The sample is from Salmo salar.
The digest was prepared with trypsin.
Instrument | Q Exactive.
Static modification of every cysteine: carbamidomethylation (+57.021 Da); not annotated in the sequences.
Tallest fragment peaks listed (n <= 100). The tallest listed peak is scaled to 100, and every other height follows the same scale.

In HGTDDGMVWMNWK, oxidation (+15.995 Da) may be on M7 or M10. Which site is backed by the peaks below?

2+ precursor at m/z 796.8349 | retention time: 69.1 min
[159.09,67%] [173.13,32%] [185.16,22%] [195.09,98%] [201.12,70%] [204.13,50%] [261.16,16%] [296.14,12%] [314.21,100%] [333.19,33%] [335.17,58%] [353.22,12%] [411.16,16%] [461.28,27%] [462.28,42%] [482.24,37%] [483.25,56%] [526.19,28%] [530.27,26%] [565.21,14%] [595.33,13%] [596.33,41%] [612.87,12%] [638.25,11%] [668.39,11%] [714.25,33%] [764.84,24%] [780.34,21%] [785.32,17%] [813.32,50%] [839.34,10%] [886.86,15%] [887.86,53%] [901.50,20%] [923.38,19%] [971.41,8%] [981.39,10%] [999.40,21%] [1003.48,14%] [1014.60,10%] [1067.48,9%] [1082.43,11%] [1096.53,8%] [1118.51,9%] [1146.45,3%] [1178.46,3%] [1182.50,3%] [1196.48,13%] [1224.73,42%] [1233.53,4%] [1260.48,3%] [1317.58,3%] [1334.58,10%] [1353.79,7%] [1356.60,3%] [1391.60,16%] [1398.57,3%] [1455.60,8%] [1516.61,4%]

The modification lies on M10, hence HGTDDGMVWM[Oxidation]NWK. Placement on M10 fits b7 at 714.25, y5 at 780.34 and b8 at 813.32; placement on M7 does not.

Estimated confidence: almost certain
Ion assignments: {"159.09": "W immonium", "195.09": "b2", "296.14": "b3", "333.19": "y2", "411.16": "b4", "526.19": "b5", "530.27": "y4-CH4SO", "565.21": "b6-H2O", "714.25": "b7", "764.84": "parent-CH4SO^2", "780.34": "y5", "785.32": "a8", "813.32": "b8", "981.39": "b9-H2O", "999.40": "b9", "1003.48": "y8-CH4SO", "1067.48": "y8", "1082.43": "b10-CH4SO", "1118.51": "y9-CH4SO", "1182.50": "y9", "1196.48": "b11-CH4SO", "1233.53": "y10-CH4SO", "1260.48": "b11", "1334.58": "y11-CH4SO", "1391.60": "y12-CH4SO", "1398.57": "y11", "1455.60": "y12"}